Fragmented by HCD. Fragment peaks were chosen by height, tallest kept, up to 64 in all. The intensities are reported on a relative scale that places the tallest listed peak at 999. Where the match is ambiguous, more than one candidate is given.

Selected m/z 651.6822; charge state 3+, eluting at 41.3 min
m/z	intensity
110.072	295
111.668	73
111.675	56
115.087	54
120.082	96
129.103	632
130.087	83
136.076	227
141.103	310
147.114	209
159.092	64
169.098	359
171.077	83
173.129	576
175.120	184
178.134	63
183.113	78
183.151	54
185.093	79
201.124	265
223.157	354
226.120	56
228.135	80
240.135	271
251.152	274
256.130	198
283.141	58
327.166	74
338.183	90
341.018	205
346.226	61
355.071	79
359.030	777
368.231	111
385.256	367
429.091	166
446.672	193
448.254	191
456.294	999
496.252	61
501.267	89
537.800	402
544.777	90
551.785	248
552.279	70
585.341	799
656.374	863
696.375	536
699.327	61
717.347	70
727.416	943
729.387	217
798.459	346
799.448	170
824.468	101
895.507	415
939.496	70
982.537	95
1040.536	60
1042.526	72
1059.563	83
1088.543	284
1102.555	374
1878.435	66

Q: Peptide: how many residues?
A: Residues: 19.

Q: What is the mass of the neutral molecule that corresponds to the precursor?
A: The value is 1952.025 Da, the product of (m/z − 1.00728) and 3.

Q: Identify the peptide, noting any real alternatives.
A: LDLKDSGLESPAAAEAPLR (confidence 0.99)

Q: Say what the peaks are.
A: [(175.120, "y1"), (201.124, "a2"), (240.135, "int(PAA)"), (256.130, "int(SPA)"), (327.166, "int(SPAA)"), (368.231, "y3-NH3"), (385.256, "y3"), (448.254, "y9^2"), (456.294, "y4"), (585.341, "y5"), (656.374, "y6"), (727.416, "y7"), (729.387, "b7"), (798.459, "y8"), (824.468, "b8-H2O"), (895.507, "y9"), (982.537, "y10"), (1040.536, "b10-H2O")]

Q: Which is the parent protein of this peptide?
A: Ubiquitin carboxyl-terminal hydrolase MINDY-2 (MINDY2, Q8NBR6), residues 85 to 103.

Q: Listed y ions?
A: y1, y3, y4, y5, y6, y7, y8, y9 and y10.

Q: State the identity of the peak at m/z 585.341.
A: The peak at m/z 585.341 belongs to y5, i.e. the last 5 residues (EAPLR), charge 1+.

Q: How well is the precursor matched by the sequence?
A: Theoretical m/z 651.6811; mass error +1.7 ppm.